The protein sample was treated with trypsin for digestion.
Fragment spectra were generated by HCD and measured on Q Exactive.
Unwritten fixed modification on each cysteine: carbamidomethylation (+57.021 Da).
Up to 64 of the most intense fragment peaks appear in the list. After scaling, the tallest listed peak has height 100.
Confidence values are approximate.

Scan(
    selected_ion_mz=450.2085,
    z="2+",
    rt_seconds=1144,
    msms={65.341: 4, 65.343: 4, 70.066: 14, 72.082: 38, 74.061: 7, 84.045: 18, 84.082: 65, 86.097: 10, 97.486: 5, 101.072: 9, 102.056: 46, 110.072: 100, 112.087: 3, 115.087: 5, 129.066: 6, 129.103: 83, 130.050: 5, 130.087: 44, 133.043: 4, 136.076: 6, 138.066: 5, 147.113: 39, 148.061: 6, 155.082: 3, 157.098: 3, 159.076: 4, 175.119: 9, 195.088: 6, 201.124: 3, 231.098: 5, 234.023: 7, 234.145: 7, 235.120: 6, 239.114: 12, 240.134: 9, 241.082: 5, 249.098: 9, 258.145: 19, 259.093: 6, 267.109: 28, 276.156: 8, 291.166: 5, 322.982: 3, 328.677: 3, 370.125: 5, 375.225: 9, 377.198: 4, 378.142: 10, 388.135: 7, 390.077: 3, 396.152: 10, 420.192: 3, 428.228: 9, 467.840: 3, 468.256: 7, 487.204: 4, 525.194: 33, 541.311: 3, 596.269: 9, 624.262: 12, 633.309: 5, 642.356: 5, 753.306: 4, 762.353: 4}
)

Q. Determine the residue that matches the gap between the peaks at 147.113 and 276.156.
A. The peaks are 129.043 apart, matching glutamate (E) with residue mass 129.043.

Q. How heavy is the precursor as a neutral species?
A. Take the m/z, subtract 1.00728, multiply what remains by 2, and you get 898.402 Da.

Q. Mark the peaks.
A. 147.113 = y_1 +K; 276.156 = y_2 +E; 375.225 = y_3 +V; 633.309 = y_5 +EE; 762.353 = y_6 +E; 267.109 = b_2 +HE; 396.152 = b_3 +E; 525.194 = b_4 +E; 624.262 = b_5 +V; 753.306 = b_6 +E; 129.103 = y_1-H2O; 130.087 = y_1-NH3; 258.145 = y_2-H2O; 249.098 = b_2-H2O; 378.142 = b_3-H2O; 239.114 = a_2; 596.269 = a_5; 231.098 = internal EE-CO; 241.082 = internal EE-H2O; 259.093 = internal EE; 370.125 = internal EEE-H2O; 388.135 = internal EEE; 487.204 = internal EEEV; 72.082 = imm. V; 84.045 = imm. E-H2O; 84.082 = imm. K-NH3; 102.056 = imm. E; 110.072 = imm. H

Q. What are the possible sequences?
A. HEEEVEK (confidence 0.99)